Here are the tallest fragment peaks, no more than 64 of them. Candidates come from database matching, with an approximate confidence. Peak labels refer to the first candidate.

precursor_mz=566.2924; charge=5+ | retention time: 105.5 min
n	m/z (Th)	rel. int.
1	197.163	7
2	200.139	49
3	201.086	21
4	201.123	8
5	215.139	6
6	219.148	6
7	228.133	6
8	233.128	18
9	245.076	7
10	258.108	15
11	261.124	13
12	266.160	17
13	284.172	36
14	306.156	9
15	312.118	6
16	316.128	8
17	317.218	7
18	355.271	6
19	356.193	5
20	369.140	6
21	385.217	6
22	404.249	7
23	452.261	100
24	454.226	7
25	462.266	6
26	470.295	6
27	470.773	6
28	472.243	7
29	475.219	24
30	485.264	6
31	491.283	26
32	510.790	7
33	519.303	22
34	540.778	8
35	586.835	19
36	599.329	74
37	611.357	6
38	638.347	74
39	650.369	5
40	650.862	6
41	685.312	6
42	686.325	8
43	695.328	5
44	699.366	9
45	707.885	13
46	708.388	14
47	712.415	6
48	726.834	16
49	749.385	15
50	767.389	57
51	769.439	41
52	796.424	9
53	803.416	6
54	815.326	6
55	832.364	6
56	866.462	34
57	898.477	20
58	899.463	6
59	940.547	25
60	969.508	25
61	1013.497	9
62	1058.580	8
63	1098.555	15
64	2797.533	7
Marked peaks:
200.14,b5(3+)
201.09,internal-EA
233.13,internal-PY-CO
245.08,internal-DE
258.11,internal-AEG
261.12,internal-PY
266.16,y2-H2O
284.17,y2
306.16,internal-PAH
316.13,internal-EW
355.27,b3
385.22,y7(2+)
452.26,y4
462.27,b8-NH3(2+)
470.30,b4
470.77,b8(2+)
472.24,internal-IDKD
475.22,internal-PYVD
485.26,y9(2+)
510.79,b9-NH3(2+)
519.30,b9(2+)
540.78,y10-H2O(2+)
599.33,y5
650.37,b11(2+)
699.37,b12-NH3(2+)
707.89,b12(2+)
708.39,b12(2+)+i
712.42,y6
769.44,y7
898.48,y8
940.55,b8
969.51,y9
1098.56,y10
Rank 1: KIIDKDINPYVDEWEAEGIFPAHK
P(correct): 99%
Elemental formula: C131H195N31O39; Monoisotopic mass: 2826.4228 Da; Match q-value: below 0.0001; Protein's organism: Mytilus edulis; Precursor neutral mass: 2826.426 Da
Likely co-fragmented peptide: NIQAEEM[+15.9949]VEFSSGLK/3 at m/z 566.61, with b2 228.13, y3 317.22, b3 356.19, y4 404.25, y5 491.28, y6 638.35, b6 685.31, y7 767.39, y8 866.46, y9 1013.50

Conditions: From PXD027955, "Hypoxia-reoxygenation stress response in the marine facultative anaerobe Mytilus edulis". Sample source (organism): Mytilus edulis. Sample details: material: digestive gland mitochondria; extract: phosphoprotein enrichment; treatment: normoxic control. The peptides come from proteins digested with trypsin. Mass spectrometer used: Q Exactive.